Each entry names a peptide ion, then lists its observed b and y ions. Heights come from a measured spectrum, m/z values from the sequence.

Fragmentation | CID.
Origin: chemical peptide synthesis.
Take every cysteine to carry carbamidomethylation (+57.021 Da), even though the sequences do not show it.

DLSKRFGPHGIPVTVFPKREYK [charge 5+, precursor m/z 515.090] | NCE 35
  147.113 1 (y1)
  199.111 1 (y4^3)
  220.113 1 (y3^2)
  229.118 8 (b2)
  268.817 1 (b7^3)
  298.164 3 (y4^2)
  300.677 2 (b5^2)
  301.168 1 (b8^3)
  310.176 28 (y2)
  316.150 1 (b3)
  323.184 3 (y7^3)
  346.854 25 (b9^3)
  356.206 17 (y8^3)
  362.211 1 (y5^2)
  365.861 91 (b10^3)
  374.211 1 (b6^2)
  389.889 17 (y9^3)
  402.722 2 (b7^2)
  403.556 253 (b11^3)
  410.737 13 (y6^2)
  422.912 2 (y10^3)
  435.907 36 (b12^3)
  439.219 2 (y3)
  444.245 4 (b4)
  451.248 1 (b8^2)
  455.263 999 (y11^3)
  468.930 17 (b13^3)
  484.272 26 (y7^2)
  502.612 15 (b14^3)
  511.964 1 (y13^3)
  519.778 17 (b9^2)
  533.806 45 (y8^2)
  548.288 198 (b10^2)
  557.651 3 (y14^3)
  584.330 309 (y9^2)
  584.658 309 (b16^3)
  590.002 2 (y15^3)
  600.346 5 (b5)
  604.830 477 (b11^2)
  609.009 7 (y16^3)
  617.009 1 (b17^3)
  633.864 30 (y10^2)
  653.357 8 (b12^2)
  682.390 649 (y11^2)
  702.891 27 (b13^2)
  710.065 1 (y18^3)
  711.741 1 (b19^3)
  723.415 3 (y5)
  738.932 2 (y12^2)
  747.415 1 (b6)
  753.415 7 (b14^2)
  754.755 2 (b20^3)
  767.443 7 (y13^2)
  781.774 1 (y20^3)
  802.949 7 (b15^2)
  804.436 2 (b7)
  819.469 1 (y21^3)
  820.468 11 (y6)
  884.499 1 (y15^2)
  901.489 1 (b8)
  967.536 4 (y7)
  1038.548 1 (b9)
  1066.604 1 (y8)
  1167.652 1 (y9)

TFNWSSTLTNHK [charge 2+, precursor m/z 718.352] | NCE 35
  249.123 89 (b2)
  284.172 65 (y2)
  357.201 7 (y6^2)
  363.166 138 (b3)
  398.215 64 (y3)
  444.233 13 (y8^2)
  499.262 188 (y4)
  537.272 48 (y9^2)
  549.246 137 (b4)
  594.294 868 (y10^2)
  612.346 138 (y5)
  636.278 82 (b5)
  645.299 28 (b11^2)
  667.828 119 (y11^2)
  713.394 7 (y6)
  723.310 10 (b6)
  800.426 489 (y7)
  824.357 14 (b7)
  887.458 999 (y8)
  937.441 35 (b8)
  1038.489 32 (b9)
  1073.537 436 (y9)
  1152.532 25 (b10)
  1187.580 304 (y10)
  1289.591 84 (b11)
  1334.649 1 (y11)

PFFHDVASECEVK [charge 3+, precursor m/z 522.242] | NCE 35
  147.113 2 (y1)
  188.116 4 (y3^2)
  245.128 41 (b2)
  246.181 153 (y2)
  265.132 98 (b4^2)
  268.131 17 (y4^2)
  322.645 999 (b5^2)
  332.652 6 (y5^2)
  372.179 772 (b6^2)
  375.224 22 (y3)
  376.168 99 (y6^2)
  392.197 26 (b3)
  407.698 456 (b7^2)
  411.687 63 (y7^2)
  451.214 69 (b8^2)
  461.221 38 (y8^2)
  518.734 1 (y9^2)
  529.256 56 (b4)
  535.254 179 (y4)
  587.264 80 (y10^2)
  595.750 65 (b10^2)
  644.283 394 (b5)
  660.272 439 (b11^2)
  660.798 439 (y11^2)
  664.297 159 (y5)
  709.806 64 (b12^2)
  734.332 300 (y12^2)
  743.351 109 (b6)
  751.329 684 (y6)
  814.388 101 (b7)
  822.366 835 (y7)
  901.420 26 (b8)
  921.435 115 (y8)
  1030.463 21 (b9)
  1036.462 44 (y9)
  1190.494 3 (b10)
  1319.536 5 (b11)
  1320.589 3 (y11)

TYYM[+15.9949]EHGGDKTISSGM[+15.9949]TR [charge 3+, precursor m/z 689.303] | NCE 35
  212.105 10 (y3^2)
  265.118 70 (b2)
  276.167 19 (y2)
  284.131 18 (y5^2)
  327.647 17 (y6^2)
  384.189 17 (y7^2)
  421.163 16 (b6^2)
  423.202 28 (y3)
  428.182 61 (b3)
  478.184 17 (b8^2)
  480.223 67 (y4)
  498.761 132 (y9^2)
  535.698 44 (b9^2)
  556.274 50 (y10^2)
  567.255 214 (y5)
  575.217 99 (b4)
  584.785 91 (y11^2)
  613.296 205 (y12^2)
  650.269 440 (b11^2)
  654.288 999 (y6)
  681.825 131 (y13^2)
  704.260 38 (b5)
  706.811 302 (b12^2)
  746.346 122 (y14^2)
  750.327 98 (b13^2)
  767.372 288 (y7)
  793.843 49 (b14^2)
  819.864 159 (y15^2)
  822.354 31 (b15^2)
  841.319 109 (b6)
  868.419 184 (y8)
  895.872 42 (b16^2)
  898.340 53 (b7)
  901.396 800 (y16^2)
  946.396 47 (b17^2)
  955.361 32 (b8)
  982.927 54 (y17^2)
  996.514 29 (y9)
  1070.388 119 (b9)
  1111.541 21 (y10)
  1168.563 2 (y11)
  1198.483 67 (b10)
  1225.584 4 (y12)
  1299.531 3 (b11)
  1412.615 4 (b12)
  1499.647 3 (b13)